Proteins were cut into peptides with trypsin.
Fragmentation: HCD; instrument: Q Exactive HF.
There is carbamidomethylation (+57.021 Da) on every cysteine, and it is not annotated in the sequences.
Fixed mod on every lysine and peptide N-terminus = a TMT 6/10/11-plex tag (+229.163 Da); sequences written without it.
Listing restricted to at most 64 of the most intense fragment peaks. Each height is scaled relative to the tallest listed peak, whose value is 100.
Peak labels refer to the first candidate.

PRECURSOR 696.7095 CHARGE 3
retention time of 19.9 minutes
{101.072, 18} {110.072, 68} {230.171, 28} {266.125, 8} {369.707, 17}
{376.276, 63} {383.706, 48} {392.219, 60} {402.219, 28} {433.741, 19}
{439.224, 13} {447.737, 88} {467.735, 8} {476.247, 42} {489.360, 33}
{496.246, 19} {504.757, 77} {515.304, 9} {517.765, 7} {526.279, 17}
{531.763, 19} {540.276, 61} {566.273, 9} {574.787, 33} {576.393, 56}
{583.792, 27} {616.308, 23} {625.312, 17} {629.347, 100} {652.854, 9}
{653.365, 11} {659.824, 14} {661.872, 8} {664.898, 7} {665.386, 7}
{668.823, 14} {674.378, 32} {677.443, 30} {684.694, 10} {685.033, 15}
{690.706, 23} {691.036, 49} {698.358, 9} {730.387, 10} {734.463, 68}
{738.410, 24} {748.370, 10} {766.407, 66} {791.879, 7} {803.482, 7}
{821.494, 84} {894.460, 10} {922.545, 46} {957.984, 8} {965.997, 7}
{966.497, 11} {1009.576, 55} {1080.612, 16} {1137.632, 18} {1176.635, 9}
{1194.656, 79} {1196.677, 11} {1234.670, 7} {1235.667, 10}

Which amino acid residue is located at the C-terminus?
Lysine (K).

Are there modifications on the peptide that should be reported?
No reportable modification.

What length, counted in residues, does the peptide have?
The peptide is 17 residues long.

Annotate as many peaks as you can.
{"376.276": "y1 +K", "489.360": "y2 +L", "576.393": "y3 +S", "677.443": "y4 +T", "734.463": "y5 +G", "821.494": "y6 +S", "922.545": "y7 +T", "1009.576": "y8 +S", "1080.612": "y9 +A", "1137.632": "y10 +G", "1194.656": "y11 +G", "730.387": "y13^2 +HQ", "402.219": "b2 +GD", "515.304": "b3 +L", "629.347": "b4 +N", "766.407": "b5 +H", "383.706": "b5^2", "894.460": "b6 +Q", "447.737": "b6^2", "476.247": "b7^2 +G", "504.757": "b8^2 +G", "540.276": "b9^2 +A", "583.792": "b10^2 +S", "803.482": "y6-H2O", "1176.635": "y11-H2O", "652.854": "y12-H2O^2", "439.224": "b6-NH3^2", "467.735": "b7-NH3^2", "496.246": "b8-NH3^2", "531.763": "b9-NH3^2", "574.787": "b10-H2O^2", "625.312": "b11-H2O^2", "668.823": "b12-H2O^2", "738.410": "a5", "690.706": "prec-H2O^3", "691.036": "prec-NH3^3", "266.125": "int HQ", "101.072": "imm Q", "110.072": "imm H", "230.171": "cleaved tag"}

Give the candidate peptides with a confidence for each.
1. GDLNHQGGASTSGTSLK (99%)

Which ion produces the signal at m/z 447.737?
The identity of the m/z 447.737 peak is b6^2: the first 6 residues (GDLNHQ), charge 2+.